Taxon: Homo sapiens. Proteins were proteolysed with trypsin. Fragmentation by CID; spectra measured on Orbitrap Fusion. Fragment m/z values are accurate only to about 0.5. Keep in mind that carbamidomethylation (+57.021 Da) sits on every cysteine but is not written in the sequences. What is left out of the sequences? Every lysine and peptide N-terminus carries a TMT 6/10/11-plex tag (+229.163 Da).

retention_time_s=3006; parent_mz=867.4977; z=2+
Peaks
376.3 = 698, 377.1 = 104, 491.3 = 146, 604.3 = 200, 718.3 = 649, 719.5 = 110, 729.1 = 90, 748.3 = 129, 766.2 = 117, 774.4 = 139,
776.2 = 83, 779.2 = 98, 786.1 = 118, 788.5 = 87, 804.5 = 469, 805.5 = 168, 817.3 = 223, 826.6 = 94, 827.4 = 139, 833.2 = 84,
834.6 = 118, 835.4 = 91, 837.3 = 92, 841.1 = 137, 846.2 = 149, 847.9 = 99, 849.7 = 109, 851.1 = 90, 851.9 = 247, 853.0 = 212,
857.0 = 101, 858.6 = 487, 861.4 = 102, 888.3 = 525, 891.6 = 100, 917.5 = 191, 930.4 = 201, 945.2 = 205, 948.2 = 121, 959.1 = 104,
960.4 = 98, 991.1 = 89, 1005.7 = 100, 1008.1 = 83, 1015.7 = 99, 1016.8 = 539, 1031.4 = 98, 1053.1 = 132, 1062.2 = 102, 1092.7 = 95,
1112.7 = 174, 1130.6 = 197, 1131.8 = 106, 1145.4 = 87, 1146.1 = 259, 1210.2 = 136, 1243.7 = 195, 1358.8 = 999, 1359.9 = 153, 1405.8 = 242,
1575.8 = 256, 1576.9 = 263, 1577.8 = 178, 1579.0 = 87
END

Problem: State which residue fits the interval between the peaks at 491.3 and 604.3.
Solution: Peak-to-peak difference 113.0; matches leucine or isoleucine (L/I), residue mass 113.1.

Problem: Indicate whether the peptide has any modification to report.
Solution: Nope.

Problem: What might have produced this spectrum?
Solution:
1. VCNDVLSLLDK | firm, 99%

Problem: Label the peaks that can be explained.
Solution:
376.3 → y1
491.3 → y2
604.3 → y3
718.3 → b4
719.5 → b4 M+1
804.5 → y5
805.5 → y5 M+1
817.3 → b5
858.6 → prec-H2O++
917.5 → y6
930.4 → b6
1016.8 → y7
1112.7 → b8-H2O
1130.6 → b8
1243.7 → b9
1358.8 → b10
1359.9 → b10 M+1
1405.8 → y10

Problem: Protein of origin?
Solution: 14-3-3 protein eta (YWHAH, Q04917), residues 96 to 106.